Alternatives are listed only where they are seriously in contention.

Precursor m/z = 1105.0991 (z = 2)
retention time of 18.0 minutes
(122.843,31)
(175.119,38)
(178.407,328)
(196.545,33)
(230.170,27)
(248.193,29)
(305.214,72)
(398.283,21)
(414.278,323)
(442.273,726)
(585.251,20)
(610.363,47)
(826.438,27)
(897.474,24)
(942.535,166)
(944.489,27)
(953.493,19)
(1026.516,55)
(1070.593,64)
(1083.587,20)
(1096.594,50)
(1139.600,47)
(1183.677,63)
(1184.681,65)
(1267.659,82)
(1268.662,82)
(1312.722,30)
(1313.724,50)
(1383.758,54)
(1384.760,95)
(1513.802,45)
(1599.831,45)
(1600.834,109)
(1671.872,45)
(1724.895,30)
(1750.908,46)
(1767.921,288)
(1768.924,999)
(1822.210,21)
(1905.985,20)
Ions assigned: {"y1": 175.119, "y8": 942.535, "y9": 1070.593, "y10": 1183.677, "y11": 1312.722, "y12": 1383.758, "y14": 1599.831, "y16": 1767.921, "b1": 442.273, "b3": 610.363, "b5": 826.438, "b6": 897.474, "b7": 1026.516, "b8": 1139.600, "b9": 1267.659, "y16-NH3": 1750.908, "a1": 414.278, "precursor-NH3^2+": 1096.594, "internal PASEAE": 585.251, "cleaved tag": 305.214, "y10 isotope": 1184.681, "b9 isotope": 1268.662}
Ranking:
1) [+304.2071]-HPASEAEIQPQTQVTLR | firm
Theoretical neutral mass: 2208.1823 Da | Mass error: +0.6 ppm | Bonds covered: 8 of 16 | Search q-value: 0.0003 | Protein match: Inactive tyrosine-protein kinase 7 (PTK7, Q13308) | Position in protein: 133-149 | Measured neutral mass: 2208.184 Da

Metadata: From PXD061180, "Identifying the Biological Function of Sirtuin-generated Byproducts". The sample derives from Homo sapiens. Sample details: strain: HCT116; material: cell lysate; extract: soluble fraction after 48-58 °C heat gradient; multiplexed treatments: water control, O-acetyl-ADP-ribose, ADP-ribose, nicotinamide, NAD, AMP (1 mM each). Digestion protease: trypsin. Spectra were recorded on Orbitrap Fusion Lumos using HCD fragmentation.